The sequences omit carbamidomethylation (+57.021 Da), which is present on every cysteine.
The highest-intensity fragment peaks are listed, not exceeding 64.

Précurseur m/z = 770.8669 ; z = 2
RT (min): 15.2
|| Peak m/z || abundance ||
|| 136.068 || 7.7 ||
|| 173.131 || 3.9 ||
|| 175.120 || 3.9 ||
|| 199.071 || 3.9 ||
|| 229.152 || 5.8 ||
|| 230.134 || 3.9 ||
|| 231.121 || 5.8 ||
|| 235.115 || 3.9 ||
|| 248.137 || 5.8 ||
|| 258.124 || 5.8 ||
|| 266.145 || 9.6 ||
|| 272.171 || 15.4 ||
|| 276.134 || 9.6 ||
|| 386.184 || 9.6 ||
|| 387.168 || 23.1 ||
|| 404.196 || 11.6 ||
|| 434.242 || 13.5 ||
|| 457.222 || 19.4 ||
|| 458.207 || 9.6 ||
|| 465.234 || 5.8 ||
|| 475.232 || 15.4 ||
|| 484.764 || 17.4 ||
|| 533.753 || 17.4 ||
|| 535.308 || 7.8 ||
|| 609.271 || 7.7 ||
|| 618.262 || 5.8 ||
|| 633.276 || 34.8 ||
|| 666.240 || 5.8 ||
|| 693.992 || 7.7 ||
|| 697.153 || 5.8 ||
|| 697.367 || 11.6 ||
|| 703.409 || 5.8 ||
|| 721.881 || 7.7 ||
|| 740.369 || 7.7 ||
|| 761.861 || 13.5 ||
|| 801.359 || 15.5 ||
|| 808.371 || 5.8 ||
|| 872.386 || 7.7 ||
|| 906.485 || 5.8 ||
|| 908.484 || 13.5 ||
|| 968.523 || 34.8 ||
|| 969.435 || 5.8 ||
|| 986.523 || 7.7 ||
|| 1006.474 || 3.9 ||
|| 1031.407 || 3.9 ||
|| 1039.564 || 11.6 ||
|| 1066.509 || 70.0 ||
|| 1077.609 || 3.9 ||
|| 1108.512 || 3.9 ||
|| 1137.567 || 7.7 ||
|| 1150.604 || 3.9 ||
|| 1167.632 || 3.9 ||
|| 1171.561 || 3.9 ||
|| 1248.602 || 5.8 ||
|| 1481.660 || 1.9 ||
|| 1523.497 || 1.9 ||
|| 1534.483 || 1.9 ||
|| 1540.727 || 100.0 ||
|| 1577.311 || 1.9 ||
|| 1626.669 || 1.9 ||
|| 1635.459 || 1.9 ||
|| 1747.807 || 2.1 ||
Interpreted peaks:
mz,ion
175.120,y(1)
248.137,a(2)
258.124,b(2)-H2O
272.171,y(2)
276.134,b(2)
386.184,b(3)-H2O
387.168,b(3)-NH3
404.196,b(3)
434.242,internal-PPAPA
457.222,b(4)-H2O
458.207,b(4)-NH3
475.232,b(4)
484.764,y(10)-H3PO4^2
533.753,y(10)^2
535.308,y(5)-H3PO4
633.276,y(5)
721.881,parent-H3PO4^2
740.369,b(7)
761.861,parent-H2O^2
801.359,y(7)
872.386,y(8)
968.523,y(10)-H3PO4
1039.564,y(11)-H3PO4
1066.509,y(10)
1137.567,y(11)
1167.632,y(12)-H3PO4
1248.602,y(12)-NH3
1540.727,parent
Ranked matches:
#1 QFQAPPAPAPPS(ph)PR (0.99)
Mass error: -2.8 ppm; Precursor neutral mass: 1539.719 Da; Residues the ladder does not order: Q1-F2, P8-A9, P10-S12

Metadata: Phosphopeptide analysis by LC-MS/MS on a TripleTOF 5600; identification with Mascot and label-free quantification with Skyline. Conditions of this sample: organism: Physcomitrella patens. The sample was digested using trypsin. Recorded on TripleTOF 5600.